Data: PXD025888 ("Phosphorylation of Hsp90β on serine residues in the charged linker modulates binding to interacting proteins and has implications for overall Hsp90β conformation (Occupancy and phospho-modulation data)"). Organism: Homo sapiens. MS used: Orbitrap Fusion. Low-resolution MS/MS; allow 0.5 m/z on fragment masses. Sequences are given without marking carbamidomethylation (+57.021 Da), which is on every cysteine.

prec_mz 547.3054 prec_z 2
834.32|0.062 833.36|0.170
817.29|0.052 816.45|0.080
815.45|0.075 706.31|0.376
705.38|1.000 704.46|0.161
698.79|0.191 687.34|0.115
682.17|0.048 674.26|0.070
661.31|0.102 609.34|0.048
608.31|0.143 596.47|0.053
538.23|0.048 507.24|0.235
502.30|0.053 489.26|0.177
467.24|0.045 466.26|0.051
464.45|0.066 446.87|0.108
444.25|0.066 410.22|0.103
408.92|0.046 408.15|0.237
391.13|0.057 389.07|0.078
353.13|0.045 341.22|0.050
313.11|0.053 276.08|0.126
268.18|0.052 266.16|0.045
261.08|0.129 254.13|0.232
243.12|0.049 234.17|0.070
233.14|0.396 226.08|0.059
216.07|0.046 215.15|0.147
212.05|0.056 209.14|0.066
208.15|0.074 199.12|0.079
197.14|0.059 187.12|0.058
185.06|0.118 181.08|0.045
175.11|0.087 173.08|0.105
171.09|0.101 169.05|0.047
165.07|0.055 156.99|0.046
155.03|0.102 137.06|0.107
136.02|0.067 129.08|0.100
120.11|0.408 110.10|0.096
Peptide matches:
1. IFQPTPPGAR(+10) (prob. 0.99)
Molecular formula: C44[13C]6H78N10[15N]4O13
Bonds covered: 7 of 9
Protein match: Pre-mRNA-splicing factor ATP-dependent RNA helicase DHX16 (DHX16, O60231)
Protein positions: 659-668
Neutral mass: 1092.596 Da
Fragment annotation:
120.11 F immonium
185.06 y1+
233.14 a2+
243.12 b2-H2O+
254.13 y5++
261.08 b2+
313.11 y3+
353.13 y7++
410.22 y4+
489.26 y5-H2O+
507.24 y5+
538.23 prec-H2O++
608.31 y6+
609.34 y6+ iso1
687.34 y7-H2O+
705.38 y7+
706.31 y7+ iso1
815.45 y8-H2O+
816.45 y8-NH3+
817.29 y8-NH3+ iso1
833.36 y8+
834.32 y8+ iso1